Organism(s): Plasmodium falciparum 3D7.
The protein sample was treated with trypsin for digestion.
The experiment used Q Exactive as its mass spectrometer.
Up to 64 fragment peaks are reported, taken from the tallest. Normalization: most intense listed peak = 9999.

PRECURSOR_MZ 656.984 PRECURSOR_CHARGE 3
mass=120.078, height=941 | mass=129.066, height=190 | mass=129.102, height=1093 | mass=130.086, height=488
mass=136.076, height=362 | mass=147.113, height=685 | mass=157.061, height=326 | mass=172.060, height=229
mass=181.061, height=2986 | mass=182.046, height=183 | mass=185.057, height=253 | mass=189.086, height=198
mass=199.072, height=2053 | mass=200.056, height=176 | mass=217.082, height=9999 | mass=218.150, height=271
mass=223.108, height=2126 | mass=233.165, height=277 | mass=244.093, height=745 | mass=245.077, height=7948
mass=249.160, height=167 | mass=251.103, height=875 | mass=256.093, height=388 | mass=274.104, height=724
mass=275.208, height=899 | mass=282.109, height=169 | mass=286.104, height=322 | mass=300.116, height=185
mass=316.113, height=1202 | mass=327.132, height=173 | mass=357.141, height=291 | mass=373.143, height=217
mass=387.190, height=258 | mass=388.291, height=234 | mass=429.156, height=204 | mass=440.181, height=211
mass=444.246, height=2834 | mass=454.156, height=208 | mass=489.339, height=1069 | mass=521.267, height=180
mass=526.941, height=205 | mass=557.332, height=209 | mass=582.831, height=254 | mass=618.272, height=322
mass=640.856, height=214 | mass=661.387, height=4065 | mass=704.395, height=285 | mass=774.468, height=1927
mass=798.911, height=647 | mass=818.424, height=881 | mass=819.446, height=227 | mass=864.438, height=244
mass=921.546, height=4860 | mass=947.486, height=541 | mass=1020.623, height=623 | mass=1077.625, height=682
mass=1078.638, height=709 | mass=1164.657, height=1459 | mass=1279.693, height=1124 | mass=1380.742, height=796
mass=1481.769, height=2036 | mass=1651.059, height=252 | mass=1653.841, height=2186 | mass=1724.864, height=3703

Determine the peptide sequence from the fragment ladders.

Precursor record: m/z 656.984 | charge 3+ | neutral mass 1967.930 Da.

For the y series, read from the C-terminus and start from water plus a proton (19.018):
y1 147.113: +128.095 = K
y2 275.208: +128.095 = K
y3 388.291: +113.083 = L/I
y4 489.339: +101.048 = T
y6 661.387: +172.048 = maybe D + G; order not shown
y7 774.468: +113.081 = L/I
y8 921.546: +147.078 = F
y9 1020.623: +99.077 = V
y10 1077.625: +57.002 = G
y11 1164.657: +87.032 = S
y12 1279.693: +115.036 = D
y13 1380.742: +101.049 = T
y 1653.841: +273.099 = maybe C(+57.02) + L/I, or S + W; order not shown
y 1724.864: +71.023 = A
From the final y ion to the full peptide (MH+): 244.07 = maybe D + E, or M(+15.99) + P; order not shown

b ladder from the N-terminus, baseline proton = 1.007:
b2 245.077: +244.070 = maybe D + E, or M(+15.99) + P; order not shown
b3 316.113: +71.036 = A
b4 373.143: +57.030 = G

Between the cleavages of b 373.143 and y 1380.742, by the precursor mass: 216.06 = maybe D + T, or E + S; order not shown

Putting the steps together: [244.070 Da]AG[216.06 Da]TDSGVFL[172.048 Da]TLKK. This is not a full sequence. Read L as L or I.

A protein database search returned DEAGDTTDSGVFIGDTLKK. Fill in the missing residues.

244.070 Da is DE, whose residues add up to 244.070.
216.06 Da is DT, whose residues add up to 216.075.
172.048 Da is GD, whose residues add up to 172.048.
Whole peptide: calculated 1967.932 Da, measured 1967.930.

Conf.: 0.99
What each peak is: 147.113 [y(1)]; 275.208 [y(2)]; 388.291 [y(3)]; 489.339 [y(4)]; 661.387 [y(6)]; 774.468 [y(7)]; 921.546 [y(8)]; 1020.623 [y(9)]; 1077.625 [y(10)]; 1164.657 [y(11)]; 582.831 [y(11)++]; 1279.693 [y(12)]; 1380.742 [y(13)]; 1481.769 [y(14)]; 798.911 [y(15)++]; 1653.841 [y(16)]; 1724.864 [y(17)]; 245.077 [b(2)]; 316.113 [b(3)]; 373.143 [b(4)]; 129.102 [y(1)-H2O]; 130.086 [y(1)-NH3]; 818.424 [y(16)-H2O++]; 217.082 [a(2)]; 129.066 [int. AG]; 244.093 [int. AGD]; 256.093 [int. GDT-H2O]; 274.104 [int. GDT]; 387.190 [int. IGDT]; 120.078 [imm(F)]; 1078.638 [y(10) M+1]